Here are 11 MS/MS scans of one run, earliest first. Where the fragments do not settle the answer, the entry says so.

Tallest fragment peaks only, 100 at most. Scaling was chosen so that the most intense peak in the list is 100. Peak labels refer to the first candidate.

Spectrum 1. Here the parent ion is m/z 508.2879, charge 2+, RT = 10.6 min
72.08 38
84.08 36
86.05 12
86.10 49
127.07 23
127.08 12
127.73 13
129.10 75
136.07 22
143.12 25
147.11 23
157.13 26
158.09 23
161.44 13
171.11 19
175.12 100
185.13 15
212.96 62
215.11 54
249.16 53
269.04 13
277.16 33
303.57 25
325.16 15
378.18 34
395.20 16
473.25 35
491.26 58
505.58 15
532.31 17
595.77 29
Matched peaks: no assignments
Hits: unknown

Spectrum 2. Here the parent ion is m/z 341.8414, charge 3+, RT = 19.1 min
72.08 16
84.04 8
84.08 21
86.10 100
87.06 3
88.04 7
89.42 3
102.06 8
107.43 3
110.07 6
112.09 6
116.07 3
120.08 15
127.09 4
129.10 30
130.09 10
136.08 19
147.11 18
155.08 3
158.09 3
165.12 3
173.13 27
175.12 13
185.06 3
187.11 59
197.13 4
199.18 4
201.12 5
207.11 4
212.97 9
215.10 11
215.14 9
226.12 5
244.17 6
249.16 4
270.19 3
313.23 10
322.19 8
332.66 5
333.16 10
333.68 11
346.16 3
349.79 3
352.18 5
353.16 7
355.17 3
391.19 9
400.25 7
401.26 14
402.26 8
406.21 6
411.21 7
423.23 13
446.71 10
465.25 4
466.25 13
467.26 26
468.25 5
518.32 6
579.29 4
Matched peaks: 84.04 (immonium E-H2O); 86.10 (immonium L/I); 102.06 (immonium E); 112.09 (immonium R-NH3); 120.08 (immonium F); 158.09 (y1-NH3); 175.12 (y1); 226.12 (y3 2+); 411.21 (y7 2+)
Hits:
1. TTIGEAFER [doubtful, 15%]
2. TLRFDEDK [doubtful, 15%]

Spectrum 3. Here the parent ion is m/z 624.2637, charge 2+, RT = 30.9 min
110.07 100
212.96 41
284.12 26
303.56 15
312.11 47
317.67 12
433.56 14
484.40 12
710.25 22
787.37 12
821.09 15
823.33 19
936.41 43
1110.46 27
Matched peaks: 110.07 (immonium H); 284.12 (a2); 312.11 (b2); 936.41 (y8)
Hits:
1. C(+71.04)HWGGMSWGR [tentative, 55%]

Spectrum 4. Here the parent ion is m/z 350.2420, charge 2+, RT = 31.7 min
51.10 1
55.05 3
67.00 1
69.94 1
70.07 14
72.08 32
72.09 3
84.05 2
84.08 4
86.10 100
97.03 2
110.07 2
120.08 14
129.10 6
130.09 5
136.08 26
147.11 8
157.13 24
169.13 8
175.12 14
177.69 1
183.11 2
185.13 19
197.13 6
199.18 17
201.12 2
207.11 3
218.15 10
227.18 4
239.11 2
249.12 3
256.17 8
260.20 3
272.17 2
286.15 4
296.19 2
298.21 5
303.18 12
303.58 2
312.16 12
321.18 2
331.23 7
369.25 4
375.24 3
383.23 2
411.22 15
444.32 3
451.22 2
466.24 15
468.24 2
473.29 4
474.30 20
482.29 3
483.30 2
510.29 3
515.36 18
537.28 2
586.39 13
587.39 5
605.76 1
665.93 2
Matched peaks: 84.08 (immonium K-NH3); 86.10 (immonium L/I); 129.10 (y1-H2O); 130.09 (y1-NH3); 147.11 (y1); 157.13 (a2); 185.13 (b2); 199.18 (int IL-CO); 201.12 (y2-NH3); 218.15 (y2); 227.18 (int IL); 256.17 (b3); 298.21 (int AIL); 331.23 (y3); 369.25 (b4); 444.32 (y4); 515.36 (y5); 586.39 (y6)
Hits:
1. LAAILAK [fairly confident, 95%]
Chemical formula: C33H62N8O8
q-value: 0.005
Likely interfering peptide: VPVDVAYQR/3 at m/z 349.53, with 175.12 (y1); 197.13 (b2); 303.18 (y2); 411.22 (b4); 466.24 (y3); 510.29 (b5); 537.28 (y4)

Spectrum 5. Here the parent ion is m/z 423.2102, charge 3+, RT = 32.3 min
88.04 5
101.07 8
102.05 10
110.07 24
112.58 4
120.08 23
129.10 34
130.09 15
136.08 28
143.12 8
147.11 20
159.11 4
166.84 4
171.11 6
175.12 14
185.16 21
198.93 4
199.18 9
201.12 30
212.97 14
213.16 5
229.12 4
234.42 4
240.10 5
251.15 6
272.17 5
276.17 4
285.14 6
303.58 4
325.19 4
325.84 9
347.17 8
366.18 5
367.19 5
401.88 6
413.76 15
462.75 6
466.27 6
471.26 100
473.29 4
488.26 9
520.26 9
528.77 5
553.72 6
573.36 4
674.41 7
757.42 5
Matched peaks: no assignments
Hits: none found

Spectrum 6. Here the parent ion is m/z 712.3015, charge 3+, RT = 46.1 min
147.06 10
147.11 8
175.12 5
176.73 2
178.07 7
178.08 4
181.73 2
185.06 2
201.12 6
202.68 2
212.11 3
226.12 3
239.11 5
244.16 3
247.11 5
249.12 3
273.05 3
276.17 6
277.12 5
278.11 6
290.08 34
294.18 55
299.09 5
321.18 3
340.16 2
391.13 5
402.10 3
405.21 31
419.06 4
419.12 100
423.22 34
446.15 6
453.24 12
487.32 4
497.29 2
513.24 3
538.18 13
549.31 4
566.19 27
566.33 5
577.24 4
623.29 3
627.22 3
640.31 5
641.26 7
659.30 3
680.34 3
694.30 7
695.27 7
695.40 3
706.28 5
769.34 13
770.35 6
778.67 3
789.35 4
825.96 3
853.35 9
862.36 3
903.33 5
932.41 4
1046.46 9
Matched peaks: no assignments
Hits: not identified

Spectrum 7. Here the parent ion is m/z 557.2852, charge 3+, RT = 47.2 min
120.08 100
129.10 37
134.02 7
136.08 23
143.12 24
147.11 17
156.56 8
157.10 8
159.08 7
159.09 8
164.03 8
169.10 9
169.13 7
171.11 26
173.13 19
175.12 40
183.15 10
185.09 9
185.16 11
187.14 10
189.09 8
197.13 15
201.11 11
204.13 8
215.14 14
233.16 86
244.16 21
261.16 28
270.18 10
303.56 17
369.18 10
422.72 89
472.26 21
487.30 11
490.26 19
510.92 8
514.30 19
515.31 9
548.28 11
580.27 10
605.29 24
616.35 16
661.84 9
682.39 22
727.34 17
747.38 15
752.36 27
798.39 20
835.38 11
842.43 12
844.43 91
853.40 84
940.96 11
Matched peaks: no assignments
Hits: not identified

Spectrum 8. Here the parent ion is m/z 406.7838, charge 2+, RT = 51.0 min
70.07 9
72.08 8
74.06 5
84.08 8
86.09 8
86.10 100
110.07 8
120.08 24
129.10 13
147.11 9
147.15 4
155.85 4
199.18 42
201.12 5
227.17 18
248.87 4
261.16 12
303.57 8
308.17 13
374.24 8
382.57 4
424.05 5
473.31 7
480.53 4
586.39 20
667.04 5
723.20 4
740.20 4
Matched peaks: no assignments
Hits: no confident match

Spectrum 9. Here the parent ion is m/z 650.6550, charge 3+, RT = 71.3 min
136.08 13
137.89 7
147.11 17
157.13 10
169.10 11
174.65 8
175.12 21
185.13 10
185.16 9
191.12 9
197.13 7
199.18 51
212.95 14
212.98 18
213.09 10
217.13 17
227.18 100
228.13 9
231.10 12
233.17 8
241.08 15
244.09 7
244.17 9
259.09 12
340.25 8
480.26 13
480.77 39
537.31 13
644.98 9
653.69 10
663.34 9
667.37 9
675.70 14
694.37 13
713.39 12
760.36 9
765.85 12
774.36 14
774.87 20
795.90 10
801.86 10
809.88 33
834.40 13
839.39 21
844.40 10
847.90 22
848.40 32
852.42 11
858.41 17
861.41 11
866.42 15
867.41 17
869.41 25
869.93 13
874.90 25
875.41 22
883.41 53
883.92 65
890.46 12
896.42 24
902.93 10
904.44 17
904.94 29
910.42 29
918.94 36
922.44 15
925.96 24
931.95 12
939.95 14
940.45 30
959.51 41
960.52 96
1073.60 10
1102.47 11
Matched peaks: no assignments
Hits: unidentified

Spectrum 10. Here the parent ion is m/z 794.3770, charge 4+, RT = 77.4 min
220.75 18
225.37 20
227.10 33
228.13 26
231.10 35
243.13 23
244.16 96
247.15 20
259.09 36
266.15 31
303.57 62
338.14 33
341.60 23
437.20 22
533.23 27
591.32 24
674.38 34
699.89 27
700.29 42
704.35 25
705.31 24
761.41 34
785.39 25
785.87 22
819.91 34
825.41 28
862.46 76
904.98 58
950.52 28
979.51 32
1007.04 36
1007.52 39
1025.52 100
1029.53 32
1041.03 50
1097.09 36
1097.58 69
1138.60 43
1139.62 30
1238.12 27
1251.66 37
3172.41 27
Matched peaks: no assignments
Hits: unassigned

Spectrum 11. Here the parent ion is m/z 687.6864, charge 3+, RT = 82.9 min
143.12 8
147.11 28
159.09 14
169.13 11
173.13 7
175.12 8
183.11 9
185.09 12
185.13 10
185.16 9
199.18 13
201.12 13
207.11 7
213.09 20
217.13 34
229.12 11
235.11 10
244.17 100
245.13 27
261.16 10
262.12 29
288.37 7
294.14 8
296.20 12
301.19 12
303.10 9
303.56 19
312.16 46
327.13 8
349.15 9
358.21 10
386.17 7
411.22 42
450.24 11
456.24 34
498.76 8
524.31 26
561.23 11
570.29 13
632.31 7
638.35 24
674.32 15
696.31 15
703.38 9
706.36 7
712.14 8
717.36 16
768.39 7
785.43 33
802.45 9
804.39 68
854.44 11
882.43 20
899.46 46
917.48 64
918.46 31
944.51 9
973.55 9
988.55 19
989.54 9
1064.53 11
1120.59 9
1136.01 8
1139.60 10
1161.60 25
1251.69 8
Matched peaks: no assignments
Hits: unknown
Some peaks fit a peptide that may have been co-isolated: DPVVLNFNPFISFNPDPK/3 at m/z 687.35, with 147.11 (y1); 213.09 (b2); 244.17 (y2); 312.16 (b3); 411.22 (b4); 456.24 (y4); 524.31 (b5); 570.29 (y5); 638.35 (b6); 717.36 (y6); 804.39 (y7); 899.46 (b8); 917.48 (y8); 1161.60 (y10)

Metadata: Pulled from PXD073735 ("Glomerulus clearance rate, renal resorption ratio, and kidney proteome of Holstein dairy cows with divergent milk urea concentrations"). The analysed material came from Bos taurus. The sample: strain: German Holstein; material: kidney cortex and medulla; medium: total mixed ration, 15% crude protein. The digest was prepared with trypsin. Which instrument? Q Exactive HF.